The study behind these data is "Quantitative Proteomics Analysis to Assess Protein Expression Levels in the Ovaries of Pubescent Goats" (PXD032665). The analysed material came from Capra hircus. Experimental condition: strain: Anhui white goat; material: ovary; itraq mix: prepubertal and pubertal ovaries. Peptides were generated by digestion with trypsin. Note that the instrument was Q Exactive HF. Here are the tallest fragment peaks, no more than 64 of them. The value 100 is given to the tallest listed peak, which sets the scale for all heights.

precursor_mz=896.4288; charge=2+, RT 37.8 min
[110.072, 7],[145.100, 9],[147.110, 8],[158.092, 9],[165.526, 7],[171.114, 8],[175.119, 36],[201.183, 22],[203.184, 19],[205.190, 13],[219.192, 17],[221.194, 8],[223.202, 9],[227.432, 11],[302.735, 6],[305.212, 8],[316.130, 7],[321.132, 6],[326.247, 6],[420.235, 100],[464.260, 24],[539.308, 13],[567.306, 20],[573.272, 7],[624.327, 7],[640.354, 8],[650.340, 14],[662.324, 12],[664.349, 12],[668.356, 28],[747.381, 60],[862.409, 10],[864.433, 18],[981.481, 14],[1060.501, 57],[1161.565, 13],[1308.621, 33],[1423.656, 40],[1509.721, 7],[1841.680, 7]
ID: [+304.2054]-DFTPTDM[+15.9949]AEFAAR
Assignment confidence: 99%
Monoisotopic mass: 1790.8452 Da
Precursor error: -1.2 ppm
Share of listed intensity explained: 64%
Cleavages seen: 7 of 12
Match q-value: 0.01
Labelled peaks: 158.092 = y1-NH3; 175.119 = y1; 305.212 = intact tag; 420.235 = b1; 464.260 = y4; 539.308 = a2; 567.306 = b2; 640.354 = a3; 650.340 = b3-H2O; 664.349 = y6; 668.356 = b3; 747.381 = y7-CH4SO; 862.409 = y8-CH4SO; 864.433 = prec-CH4SO 2+; 981.481 = b6; 1060.501 = y10-CH4SO; 1308.621 = y12-CH4SO